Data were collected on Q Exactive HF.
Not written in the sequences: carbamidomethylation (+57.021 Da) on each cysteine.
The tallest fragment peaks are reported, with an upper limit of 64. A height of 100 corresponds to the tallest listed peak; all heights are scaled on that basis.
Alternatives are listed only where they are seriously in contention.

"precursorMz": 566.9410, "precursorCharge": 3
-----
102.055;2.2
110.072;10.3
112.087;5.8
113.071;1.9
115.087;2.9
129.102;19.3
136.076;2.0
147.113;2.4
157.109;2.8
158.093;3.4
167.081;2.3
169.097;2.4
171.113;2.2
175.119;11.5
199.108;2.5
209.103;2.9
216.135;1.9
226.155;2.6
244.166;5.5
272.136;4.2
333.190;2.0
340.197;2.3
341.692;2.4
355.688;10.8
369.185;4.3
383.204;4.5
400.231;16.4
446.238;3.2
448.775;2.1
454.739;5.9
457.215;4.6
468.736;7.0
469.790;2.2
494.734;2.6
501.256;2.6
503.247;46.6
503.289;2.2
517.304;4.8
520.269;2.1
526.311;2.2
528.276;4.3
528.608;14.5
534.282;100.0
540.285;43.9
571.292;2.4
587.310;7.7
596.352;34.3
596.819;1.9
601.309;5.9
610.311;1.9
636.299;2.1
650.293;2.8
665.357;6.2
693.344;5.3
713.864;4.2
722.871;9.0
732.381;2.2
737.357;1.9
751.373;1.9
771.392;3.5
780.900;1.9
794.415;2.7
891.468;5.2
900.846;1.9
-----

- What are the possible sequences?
  #1 RDAGGPRPES[+79.9663]PVPAGR (0.99)

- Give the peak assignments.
    175.119 y1
  400.231 y4
  596.352 y6
  272.136 b2
  457.215 b5
  355.688 b7(2+)
  468.736 b9(2+)
  650.293 b12(2+)
  157.109 y1-18
  158.093 y1-17
  383.204 y4-17
  333.190 y7-98(2+)
  794.415 y8-98
  891.468 y9-98
  446.238 y9-98(2+)
  722.871 y15-98(2+)
  693.344 b7-17
  503.247 b10-98(2+)
  601.309 b12-98(2+)
  713.864 b15-98(2+)
  534.282 precursor-98(3+)
  169.097 internal PA
  102.055 imm(E)
  112.087 imm(R-17)

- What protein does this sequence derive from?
  Phosphatidylserine synthase 2 (PTDSS2, Q9BVG9), residues 7 to 22.

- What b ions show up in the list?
  b2, b5, b7, b9 and b12.

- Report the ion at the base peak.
  What appears at m/z 534.282 is precursor-98(3+), namely the whole peptide after loss of phosphoric acid.